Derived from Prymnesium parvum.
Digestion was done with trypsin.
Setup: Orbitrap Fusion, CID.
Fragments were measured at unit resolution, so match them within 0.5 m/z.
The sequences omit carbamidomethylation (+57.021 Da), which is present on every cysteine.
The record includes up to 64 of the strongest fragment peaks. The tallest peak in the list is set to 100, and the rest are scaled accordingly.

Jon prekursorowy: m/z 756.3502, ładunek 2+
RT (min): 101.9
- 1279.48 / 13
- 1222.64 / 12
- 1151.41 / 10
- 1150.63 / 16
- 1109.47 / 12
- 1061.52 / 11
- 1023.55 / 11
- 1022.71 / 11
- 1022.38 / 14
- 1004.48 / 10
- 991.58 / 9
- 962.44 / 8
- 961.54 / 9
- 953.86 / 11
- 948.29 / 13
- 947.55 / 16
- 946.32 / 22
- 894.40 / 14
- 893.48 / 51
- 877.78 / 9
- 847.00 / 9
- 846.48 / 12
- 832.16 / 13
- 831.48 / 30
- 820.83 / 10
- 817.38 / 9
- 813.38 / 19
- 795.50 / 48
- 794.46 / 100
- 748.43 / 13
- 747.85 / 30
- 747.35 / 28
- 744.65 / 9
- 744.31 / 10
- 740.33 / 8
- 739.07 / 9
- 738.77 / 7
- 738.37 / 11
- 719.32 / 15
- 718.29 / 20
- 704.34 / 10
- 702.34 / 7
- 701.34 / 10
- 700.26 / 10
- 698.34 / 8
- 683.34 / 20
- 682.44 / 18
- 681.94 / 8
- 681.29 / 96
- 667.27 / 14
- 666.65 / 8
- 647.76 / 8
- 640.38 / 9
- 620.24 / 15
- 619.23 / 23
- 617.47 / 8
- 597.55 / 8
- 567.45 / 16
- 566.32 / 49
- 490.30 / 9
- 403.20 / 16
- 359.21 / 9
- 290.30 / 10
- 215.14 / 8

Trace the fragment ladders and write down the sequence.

Neutral precursor mass: 1510.686 Da, from m/z 756.3502 at charge 2+.

The y ladder begins at 19.018 (water plus a proton) and is read from the C-terminus:
y2 290.30: +271.28 = perhaps D + R (order unknown)
y3 403.20: +112.90 = L/I
y4 566.32: +163.12 = Y
y5 681.29: +114.97 = D
y6 794.46: +113.17 = L/I
y7 893.48: +99.02 = V
y8 1022.38: +128.90 = E
y9 1150.63: +128.25 = K/Q
y10 1279.48: +128.85 = E
MH+ - last y ion: 232.21 = perhaps M + T (order unknown)

b ladder from the N-terminus, baseline proton = 1.007:
b? 490.30: +489.29 = an open gap
b? 619.23: +128.93 = E
b? 718.29: +99.06 = V
b? 831.48: +113.19 = L/I
b? 946.32: +114.84 = D
b? 1109.47: +163.15 = Y
b? 1222.64: +113.17 = L/I
Last b -> MH+ - H2O (whole peptide): 271.04 = perhaps D + R (order unknown)

These singly charged ions give only part of the sequence: <gap 232.21>E(K/Q)EVLDYL<gap 271.28>. L is written for L/I.

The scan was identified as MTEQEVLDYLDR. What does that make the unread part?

232.21 = MT (calculated 232.088)
271.28 = DR (calculated 271.128)
Calculated mass 1510.697 Da; observed 1510.686 Da.

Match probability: 99%
Explained peaks:
215.14 b2-18
290.30 y2
403.20 y3
490.30 b4
566.32 y4
567.45 y4 13C
619.23 b5
640.38 y10^2
681.29 y5
700.26 b6-18
701.34 b6-17
718.29 b6
747.35 precursor-18^2
794.46 y6
795.50 y6 13C
813.38 b7-18
831.48 b7
893.48 y7
894.40 y7 13C
946.32 b8
1004.48 y8-18
1022.38 y8
1109.47 b9
1150.63 y9
1222.64 b10
1279.48 y10